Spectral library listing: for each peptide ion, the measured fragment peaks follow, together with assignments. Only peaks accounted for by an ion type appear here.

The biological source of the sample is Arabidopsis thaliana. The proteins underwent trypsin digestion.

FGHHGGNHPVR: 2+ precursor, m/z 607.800
175.119(160) <y1+>
195.088(27) <internal GH>
275.126(37) <internal HH>
324.146(160) <b3-H2O+>
342.156(400) <b3+>
354.215(44) <y3-NH3+>
366.154(28) <internal HGGN>
371.241(174) <y3+>
437.225(606) <y8++>
451.220(141) <a4+>
479.218(96) <b4+>
505.756(438) <y9++>
508.305(39) <y4+>
534.266(77) <y10++>
598.796(478) <precursor-H2O++>
679.365(102) <y6+>
719.365(29) <y7-NH3+>
736.386(999) <y7+>
844.364(97) <b8+>
873.446(884) <y8+>
Match confidence: 99%

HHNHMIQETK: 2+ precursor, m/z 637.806
147.113(209) <y1+>
230.150(94) <y2-H2O+>
248.160(580) <y2+>
252.111(227) <internal HN>
275.125(654) <b2+>
329.137(120) <b5++>
359.155(31) <internal QET>
359.194(139) <y3-H2O+>
371.157(349) <b3-H2O+>
373.191(37) <internal MIQ>
377.204(88) <y3+>
383.150(129) <internal NHM>
385.681(39) <b6++>
389.168(111) <b3+>
449.708(276) <b7++>
487.251(112) <y4-H2O+>
488.236(141) <y4-NH3+>
500.747(95) <y8++>
505.266(175) <y4+>
514.231(214) <b8++>
520.211(34) <internal HNHM>
555.749(199) <b9-H2O++>
560.765(215) <y9-NH3++>
564.756(121) <b9++>
569.276(999) <y9++>
628.799(604) <precursor-H2O++>
657.270(259) <b5+>
749.383(212) <y6+>
753.333(137) <b6-NH3+>
770.354(272) <b6+>
886.443(417) <y7+>
898.405(174) <b7+>
983.462(116) <y8-NH3+>
1000.489(989) <y8+>
1027.449(325) <b8+>
1128.486(77) <b9+>
1137.539(298) <y9+>
Match confidence: 99%